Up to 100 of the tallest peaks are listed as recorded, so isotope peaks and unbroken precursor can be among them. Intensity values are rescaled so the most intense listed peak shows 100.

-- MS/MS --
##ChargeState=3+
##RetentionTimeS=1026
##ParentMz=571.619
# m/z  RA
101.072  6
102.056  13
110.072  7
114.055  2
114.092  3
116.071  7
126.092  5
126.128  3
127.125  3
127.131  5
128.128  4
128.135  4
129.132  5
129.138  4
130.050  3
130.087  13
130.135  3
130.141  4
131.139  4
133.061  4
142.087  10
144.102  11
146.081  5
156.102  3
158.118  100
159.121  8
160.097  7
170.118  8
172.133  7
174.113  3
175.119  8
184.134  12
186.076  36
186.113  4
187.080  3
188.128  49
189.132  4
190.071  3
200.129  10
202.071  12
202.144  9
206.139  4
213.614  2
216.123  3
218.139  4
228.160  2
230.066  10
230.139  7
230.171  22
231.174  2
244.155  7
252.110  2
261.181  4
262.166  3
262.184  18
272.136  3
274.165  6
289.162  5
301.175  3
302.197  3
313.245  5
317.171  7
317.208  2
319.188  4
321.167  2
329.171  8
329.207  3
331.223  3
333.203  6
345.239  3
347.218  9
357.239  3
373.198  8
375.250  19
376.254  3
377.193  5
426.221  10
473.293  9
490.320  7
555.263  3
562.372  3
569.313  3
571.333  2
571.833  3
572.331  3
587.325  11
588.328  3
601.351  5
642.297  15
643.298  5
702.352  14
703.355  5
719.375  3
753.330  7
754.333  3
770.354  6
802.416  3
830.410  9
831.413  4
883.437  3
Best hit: [+229.1629]-EK[+100.0160]DQLQSEHNR - 0.90
PTMs: a TMT 6/10/11-plex tag on the N-terminus and succinylation on K2
Chemical formula: C67[13C]4H114N21[15N]O27
Calculated monoisotopic mass: 1711.8328 Da
Share of listed intensity explained: 28%
Backbone bonds with an ion: 9 of 10
Source protein: Beta-taxilin (Txlnb, Q8VBT1)
Position in protein: 199-209
Organism: Mus musculus
Order taken from the database: E1-K2
Peak labels:
Q immonium	101.072
E immonium	102.056
H immonium	110.072
reporter ion	126.128
reporter ion	127.125
reporter ion	127.131
reporter ion	128.128
reporter ion	128.135
reporter ion	129.132
reporter ion	129.138
reporter ion	130.135
reporter ion	130.141
reporter ion	131.139
y(1)	175.119
y(3)(2+)	213.614
tag ion	230.171
tag ion iso1	231.174
y(2)-17	272.136
y(2)	289.162
y(3)	426.221
y(4)	555.263
b(2)-18	569.313
b(2)	587.325
b(2) iso1	588.328
y(5)	642.297
y(5) iso1	643.298
b(3)	702.352
b(3) iso1	703.355
y(6)-17	753.330
y(6)-17 iso1	754.333
y(6)	770.354
a(4)	802.416
b(4)	830.410
b(4) iso1	831.413
y(7)	883.437

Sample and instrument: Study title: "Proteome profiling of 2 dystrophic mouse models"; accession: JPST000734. Derived from Mus musculus. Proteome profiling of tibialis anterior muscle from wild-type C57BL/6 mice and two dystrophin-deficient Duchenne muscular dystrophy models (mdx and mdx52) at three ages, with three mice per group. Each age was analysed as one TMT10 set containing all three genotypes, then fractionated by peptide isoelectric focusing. Conditions of this sample: strain: C57BL/6 background; material: tibialis anterior muscle; health: mixed: healthy and Duchenne muscular dystrophy models; multiplexed genotypes: wild type, mdx, mdx52 (3 mice each); fraction: IEF fraction 42. The peptides result from digestion with trypsin. Peptides were fragmented with HCD and the spectra were recorded on Q Exactive.